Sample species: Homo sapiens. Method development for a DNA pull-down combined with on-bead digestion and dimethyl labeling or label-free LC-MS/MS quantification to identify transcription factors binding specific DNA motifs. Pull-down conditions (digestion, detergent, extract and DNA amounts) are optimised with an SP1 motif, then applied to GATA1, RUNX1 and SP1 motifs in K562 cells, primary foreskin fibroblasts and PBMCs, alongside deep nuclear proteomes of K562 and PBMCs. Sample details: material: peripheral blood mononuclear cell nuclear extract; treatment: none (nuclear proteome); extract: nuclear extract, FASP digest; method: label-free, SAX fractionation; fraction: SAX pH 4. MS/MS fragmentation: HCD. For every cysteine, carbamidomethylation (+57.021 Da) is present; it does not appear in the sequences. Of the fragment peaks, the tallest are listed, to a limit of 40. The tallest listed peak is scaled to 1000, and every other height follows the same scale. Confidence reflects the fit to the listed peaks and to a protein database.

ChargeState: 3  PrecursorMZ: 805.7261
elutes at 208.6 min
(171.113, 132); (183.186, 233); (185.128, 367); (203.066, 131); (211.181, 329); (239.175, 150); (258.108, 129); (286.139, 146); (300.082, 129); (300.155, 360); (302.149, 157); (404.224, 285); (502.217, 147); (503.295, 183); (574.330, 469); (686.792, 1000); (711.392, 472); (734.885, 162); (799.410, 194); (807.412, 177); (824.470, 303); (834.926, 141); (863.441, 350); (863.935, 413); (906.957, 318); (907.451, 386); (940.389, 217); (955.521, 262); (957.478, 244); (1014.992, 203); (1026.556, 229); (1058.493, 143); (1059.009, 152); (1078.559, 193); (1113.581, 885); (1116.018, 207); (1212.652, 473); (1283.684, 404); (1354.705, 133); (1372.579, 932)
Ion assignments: 171.113 = AV internal | 185.128 = b2 | 203.066 = DS internal | 258.108 = GAE internal | 300.155 = b3 | 404.224 = y4 | 502.217 = b5 | 503.295 = y5 | 574.330 = y6 | 711.392 = y7 | 734.885 = y15^2+ | 799.410 = y16^2+ | 824.470 = y8 | 834.926 = y17^2+ | 863.441 = y18^2+ | 906.957 = y19^2+ | 907.451 = y19^2+ isotope | 955.521 = y9 | 957.478 = y20^2+ | 1014.992 = y21^2+ | 1026.556 = y10 | 1058.493 = y22^2+ | 1113.581 = y11 | 1116.018 = y23^2+ | 1212.652 = y12 | 1283.684 = y13 | 1354.705 = y14 | 1372.579 = b15-NH3
Rank 1: ALDSDTSGAENAAVSAMLHAVAASR (99%)
Mods: none
Elemental formula: C98H163N31O38S
Matched intensity: 72%
Cleavages seen: 20 of 24
From protein: Coiled-coil domain-containing protein 97 (CCDC97, Q96F63)
Protein positions: 50-74
Taxon: Homo sapiens
Measured neutral mass: 2414.156 Da